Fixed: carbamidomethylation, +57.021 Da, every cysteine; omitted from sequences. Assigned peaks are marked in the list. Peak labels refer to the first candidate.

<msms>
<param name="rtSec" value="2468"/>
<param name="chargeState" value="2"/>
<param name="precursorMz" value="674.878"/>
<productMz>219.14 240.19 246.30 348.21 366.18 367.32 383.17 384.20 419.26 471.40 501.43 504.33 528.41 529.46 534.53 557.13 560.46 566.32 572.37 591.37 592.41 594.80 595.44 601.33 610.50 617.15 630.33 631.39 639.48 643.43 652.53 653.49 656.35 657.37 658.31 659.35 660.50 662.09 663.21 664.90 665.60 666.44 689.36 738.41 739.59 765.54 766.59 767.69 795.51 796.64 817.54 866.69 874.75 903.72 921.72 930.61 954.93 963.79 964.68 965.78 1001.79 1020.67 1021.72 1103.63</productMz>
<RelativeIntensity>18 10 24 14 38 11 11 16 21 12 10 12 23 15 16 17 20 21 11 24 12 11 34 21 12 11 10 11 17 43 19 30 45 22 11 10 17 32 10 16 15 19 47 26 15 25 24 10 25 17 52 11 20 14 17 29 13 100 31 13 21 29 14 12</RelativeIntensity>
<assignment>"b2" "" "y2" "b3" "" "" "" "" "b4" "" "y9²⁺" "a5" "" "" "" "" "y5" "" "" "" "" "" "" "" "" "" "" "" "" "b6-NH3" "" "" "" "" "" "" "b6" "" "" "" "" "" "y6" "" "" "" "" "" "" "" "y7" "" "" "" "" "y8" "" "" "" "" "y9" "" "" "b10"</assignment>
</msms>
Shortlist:
#1 FAEALKENTVVK	0.99
Formula: C61H101N15O19; Bonds covered: 7 of 11; Precursor neutral mass: 1347.741 Da; Stretches of unproven order: F1-A2, N8-V10, V11-K12

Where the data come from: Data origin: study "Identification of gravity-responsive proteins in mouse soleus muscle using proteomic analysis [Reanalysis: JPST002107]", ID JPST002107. Species sampled: Mus musculus. The protease used was trypsin. MS instrument: LTQ Orbitrap Elite | fragmentation: CID. Fragment masses are of low resolution, good to about 0.5 m/z.